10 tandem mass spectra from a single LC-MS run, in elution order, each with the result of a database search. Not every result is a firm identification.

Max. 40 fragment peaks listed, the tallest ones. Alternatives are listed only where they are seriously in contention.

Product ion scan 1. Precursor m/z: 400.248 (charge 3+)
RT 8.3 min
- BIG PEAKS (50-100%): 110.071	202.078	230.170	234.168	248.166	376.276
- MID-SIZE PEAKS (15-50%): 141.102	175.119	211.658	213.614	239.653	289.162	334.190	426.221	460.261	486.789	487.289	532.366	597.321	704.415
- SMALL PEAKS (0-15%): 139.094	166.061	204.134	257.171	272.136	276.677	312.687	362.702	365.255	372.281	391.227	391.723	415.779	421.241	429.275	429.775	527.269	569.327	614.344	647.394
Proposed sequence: K(+229.16)HGDGVK(+229.16)
Confidence in the match: 50%
Next best: (+229.16)-KHGDGVK(+229.16) - 45%
Peaks accounted for, assuming the first:
110.071,imm. H
230.170,intact tag
239.653,b2-NH3^2
248.166,b2^2
276.677,b3^2
334.190,b4^2
362.702,b5^2
376.276,y1
421.241,y6^2
532.366,y3
647.394,y4
704.415,y5

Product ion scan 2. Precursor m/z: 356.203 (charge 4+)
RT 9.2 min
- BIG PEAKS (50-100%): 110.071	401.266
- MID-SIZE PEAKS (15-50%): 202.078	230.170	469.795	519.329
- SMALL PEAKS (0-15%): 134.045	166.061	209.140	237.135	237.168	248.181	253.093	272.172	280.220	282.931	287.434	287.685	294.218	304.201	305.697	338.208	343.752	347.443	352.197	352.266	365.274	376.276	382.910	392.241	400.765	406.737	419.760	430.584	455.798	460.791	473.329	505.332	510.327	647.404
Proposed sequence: (+229.16)-K(+229.16)VDHVHND
Confidence in the match: 99%
Modified residues: a TMT 6/10/11-plex tag on the N-terminus and a TMT 6/10/11-plex tag on K1 | Calculated mass: 1420.7829 Da | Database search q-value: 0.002 | Order taken from the database: none
Peaks accounted for:
110.071,imm. H
134.045,y1
209.140,HV-CO internal
230.170,intact tag
237.135,HV internal
253.093,DH internal
294.218,b1^2
343.752,b2^2
392.241,b6^3
401.266,b3^2
460.791,b4-H2O^2
469.795,b4^2
510.327,b5-H2O^2
519.329,b5^2

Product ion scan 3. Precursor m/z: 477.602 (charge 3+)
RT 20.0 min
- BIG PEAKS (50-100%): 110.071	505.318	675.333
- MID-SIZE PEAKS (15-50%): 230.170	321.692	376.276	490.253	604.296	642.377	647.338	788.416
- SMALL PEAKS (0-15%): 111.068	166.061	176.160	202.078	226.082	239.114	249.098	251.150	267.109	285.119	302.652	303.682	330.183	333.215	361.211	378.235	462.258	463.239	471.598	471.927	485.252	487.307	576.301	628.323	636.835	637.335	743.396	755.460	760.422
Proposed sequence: (+229.16)-MENALHEK(+229.16) picked at isotope +1
Confidence in the match: 99%
Modified residues: a TMT 6/10/11-plex tag on the N-terminus and a TMT 6/10/11-plex tag on K8 | Calculated mass: 1428.7801 Da | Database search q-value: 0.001 | Order taken from the database: none
Peaks accounted for:
110.071,imm. H
230.170,intact tag
239.114,HE-CO internal
249.098,HE-H2O internal
251.150,LH internal
267.109,HE internal
321.692,y3^2
333.215,a1
361.211,b1
376.276,y1
378.235,y4^2
462.258,a2
463.239,b6^2
487.307,y2-H2O
490.253,b2
505.318,y2
576.301,a3
604.296,b3
642.377,y3
647.338,a4
675.333,b4
755.460,y4
760.422,a5
788.416,b5

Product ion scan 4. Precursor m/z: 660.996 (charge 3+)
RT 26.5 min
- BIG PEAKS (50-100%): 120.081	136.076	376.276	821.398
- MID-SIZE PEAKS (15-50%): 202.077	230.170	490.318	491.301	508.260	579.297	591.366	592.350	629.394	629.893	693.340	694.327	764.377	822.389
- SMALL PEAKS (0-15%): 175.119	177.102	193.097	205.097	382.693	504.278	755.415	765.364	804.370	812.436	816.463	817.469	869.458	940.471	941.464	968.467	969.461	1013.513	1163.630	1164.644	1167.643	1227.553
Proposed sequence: (+229.16)-YDANAGFGSGGYTN(+0.98)K(+229.16)
Confidence in the match: 95%
Modified residues: a TMT 6/10/11-plex tag on the N-terminus, deamidation on N14 and a TMT 6/10/11-plex tag on K15 | Calculated mass: 1979.9631 Da | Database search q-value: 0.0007 | Order taken from the database: Y1-D2, G8-S9
Peaks accounted for:
120.081,imm. F
136.076,imm. Y
177.102,GF-CO internal
205.097,GF internal
230.170,intact tag
376.276,y1
491.301,y2
508.260,b2
579.297,b3
592.350,y3
693.340,b4
755.415,y4
764.377,b5
804.370,b6-NH3
812.436,y5
821.398,b6
869.458,y6
940.471,a7
968.467,b7
1013.513,y8

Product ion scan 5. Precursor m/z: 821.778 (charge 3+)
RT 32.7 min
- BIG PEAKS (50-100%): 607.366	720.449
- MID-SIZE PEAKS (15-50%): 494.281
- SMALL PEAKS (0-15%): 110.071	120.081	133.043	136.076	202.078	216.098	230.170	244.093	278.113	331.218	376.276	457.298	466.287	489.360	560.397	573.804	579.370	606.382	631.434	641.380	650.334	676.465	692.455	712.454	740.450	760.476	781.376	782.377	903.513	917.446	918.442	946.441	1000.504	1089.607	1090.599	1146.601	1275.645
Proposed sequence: (+229.16)-INPSVYNEQ(+0.98)VNTNQ(+0.98)AALK(+229.16)
Confidence in the match: 45%
Next best: (+229.16)-INPSVYNEQVN(+0.98)TNQ(+0.98)AALK(+229.16) - 15%; (+229.16)-INPSVYNEQVNTN(+0.98)Q(+0.98)AALK(+229.16) - 10%; (+229.16)-INPSVYNEQ(+0.98)VN(+0.98)TNQAALK(+229.16) - 10%
Peaks accounted for, assuming the first:
136.076,imm. Y
230.170,intact tag
376.276,y1
457.298,b2
489.360,y2
560.397,y3
631.434,y4
641.380,b4
712.454,a5
740.450,b5
760.476,y5
903.513,b6
1089.607,y8
1146.601,b8
1275.645,b9

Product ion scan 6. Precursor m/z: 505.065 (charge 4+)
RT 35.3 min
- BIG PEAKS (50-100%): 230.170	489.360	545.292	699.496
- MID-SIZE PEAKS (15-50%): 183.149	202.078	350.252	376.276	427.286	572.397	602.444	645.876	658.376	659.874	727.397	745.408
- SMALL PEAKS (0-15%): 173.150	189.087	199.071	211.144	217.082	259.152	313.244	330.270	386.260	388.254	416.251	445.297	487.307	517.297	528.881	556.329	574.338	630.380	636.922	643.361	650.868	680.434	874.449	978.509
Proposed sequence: (+229.16)-WELSESK(+229.16)PILK(+229.16)
Confidence in the match: 99%
Modified residues: a TMT 6/10/11-plex tag on the N-terminus, a TMT 6/10/11-plex tag on K7 and a TMT 6/10/11-plex tag on K11 | Calculated mass: 2016.2228 Da | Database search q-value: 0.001 | Source protein: TetR/AcrR family transcriptional regulator (EU348_21140, A0A411DT59) | Order taken from the database: none
Peaks accounted for:
183.149,PI-CO internal
189.087,SE-CO internal
199.071,SE-H2O internal
211.144,PI internal
217.082,SE internal
230.170,intact tag
350.252,y4^2
376.276,y1
388.254,a1
416.251,b1
427.286,SK(+229.16)-H2O internal
445.297,SK(+229.16) internal
489.360,y2
517.297,a2
528.881,y5^2
545.292,b2
556.329,ESK(+229.16)-H2O internal
572.397,y6^2
574.338,ESK(+229.16) internal
602.444,y3
630.380,a3
636.922,y7^2
650.868,b7-H2O^2
658.376,b3
659.874,b7^2
680.434,y8^2
699.496,y4
727.397,b4-H2O
745.408,b4
874.449,b5

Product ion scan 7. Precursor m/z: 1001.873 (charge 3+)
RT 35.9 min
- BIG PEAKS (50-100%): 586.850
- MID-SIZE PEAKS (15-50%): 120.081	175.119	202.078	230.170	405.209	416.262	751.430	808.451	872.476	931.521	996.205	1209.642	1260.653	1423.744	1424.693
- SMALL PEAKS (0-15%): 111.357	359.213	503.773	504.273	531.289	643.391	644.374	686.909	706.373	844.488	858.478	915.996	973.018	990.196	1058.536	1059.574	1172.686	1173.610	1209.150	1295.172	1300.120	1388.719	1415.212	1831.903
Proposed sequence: unassigned

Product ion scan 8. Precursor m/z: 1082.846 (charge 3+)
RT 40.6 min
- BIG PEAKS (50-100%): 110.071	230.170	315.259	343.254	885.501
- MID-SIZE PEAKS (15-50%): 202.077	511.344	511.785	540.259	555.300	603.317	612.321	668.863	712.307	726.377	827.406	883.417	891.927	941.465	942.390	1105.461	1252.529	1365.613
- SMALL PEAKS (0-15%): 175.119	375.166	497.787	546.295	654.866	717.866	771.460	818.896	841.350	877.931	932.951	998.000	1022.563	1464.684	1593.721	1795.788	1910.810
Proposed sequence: (+229.16)-IPAPYNHSNIDSDEVLFYTEGDFMSR
Confidence in the match: 99%
Modified residues: a TMT 6/10/11-plex tag on the N-terminus | Calculated mass: 3245.5178 Da | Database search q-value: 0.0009 | Order taken from the database: P2-A3, P4-Y5, S12-D13, G21-D22, F23-S25
Peaks accounted for:
110.071,imm. H
175.119,y1
230.170,intact tag
315.259,a1
343.254,b1
375.166,PYN internal
511.344,b3
511.785,b7^2
540.259,y4
546.295,b8-H2O^2
555.300,b8^2
603.317,b9-H2O^2
612.321,b9^2
668.863,b10^2
712.307,y6
717.866,b11-NH3^2
726.377,b11^2
771.460,b5
818.896,b13-NH3^2
827.406,b13^2
841.350,y7
883.417,b14-NH3^2
885.501,b6
891.927,b14^2
932.951,b15-NH3^2
941.465,b15^2
942.390,y8
998.000,b16^2
1022.563,b7
1105.461,y9
1252.529,y10
1365.613,y11
1464.684,y12
1593.721,y13
1795.788,y15
1910.810,y16

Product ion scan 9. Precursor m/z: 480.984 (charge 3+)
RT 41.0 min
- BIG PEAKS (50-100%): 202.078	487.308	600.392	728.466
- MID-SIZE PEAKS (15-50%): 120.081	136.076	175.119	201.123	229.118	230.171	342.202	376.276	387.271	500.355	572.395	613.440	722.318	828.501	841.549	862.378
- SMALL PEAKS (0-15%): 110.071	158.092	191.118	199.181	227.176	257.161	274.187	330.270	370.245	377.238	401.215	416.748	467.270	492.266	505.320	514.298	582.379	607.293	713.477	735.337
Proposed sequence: K(+229.16)ELLDLILVR
Confidence in the match: 98%
Modified residues: a TMT 6/10/11-plex tag on K1 | Calculated mass: 1439.9278 Da | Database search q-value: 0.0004 | Order taken from the database: K1-E2
Peaks accounted for:
158.092,y1-NH3
175.119,y1
199.181,LL-CO internal
201.123,LD-CO internal
227.176,LL internal
229.118,LD internal
230.171,intact tag
257.161,y2-NH3
274.187,y2
330.270,a1
342.202,LLD internal
370.245,y3-NH3
387.271,y3
487.308,b2
500.355,y4
572.395,a3
582.379,b3-H2O
600.392,b3
613.440,y5
713.477,b4
728.466,y6
828.501,b5
841.549,y7

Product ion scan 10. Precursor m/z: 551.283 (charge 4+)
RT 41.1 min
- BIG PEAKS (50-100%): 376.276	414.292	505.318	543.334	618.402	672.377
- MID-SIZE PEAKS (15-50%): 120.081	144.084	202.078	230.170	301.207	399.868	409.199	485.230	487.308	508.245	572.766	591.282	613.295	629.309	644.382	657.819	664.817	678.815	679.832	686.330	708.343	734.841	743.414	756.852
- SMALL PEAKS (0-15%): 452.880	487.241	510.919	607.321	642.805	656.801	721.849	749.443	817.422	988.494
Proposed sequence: (+229.16)-AIEEATTLEMPMLEK(+229.16) and a calcium ion in place of two protons (+37.947 Da), position not fixed by the fragments
Confidence in the match: 90%
Peaks accounted for:
230.170,intact tag
301.207,b1
376.276,y1
414.292,b2
487.308,y2-H2O
505.318,y2
543.334,b3
572.766,y7^2
618.402,y3
629.309,y8^2
644.382,a4
672.377,b4
679.832,y9^2
721.849,y10-NH3^2
743.414,b5
749.443,y4

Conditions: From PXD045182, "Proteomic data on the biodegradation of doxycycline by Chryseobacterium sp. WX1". Taxonomy: Chryseobacterium sp. P567. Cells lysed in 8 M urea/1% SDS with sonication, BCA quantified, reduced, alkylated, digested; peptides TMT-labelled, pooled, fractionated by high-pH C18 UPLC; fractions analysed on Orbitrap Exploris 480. Conditions of this sample: strain: WX1; material: cells; time: 24 h; medium: doxycycline degradation medium. Digestion of the proteins employed trypsin. Acquisition details: instrument Orbitrap Exploris 480, fragmentation HCD.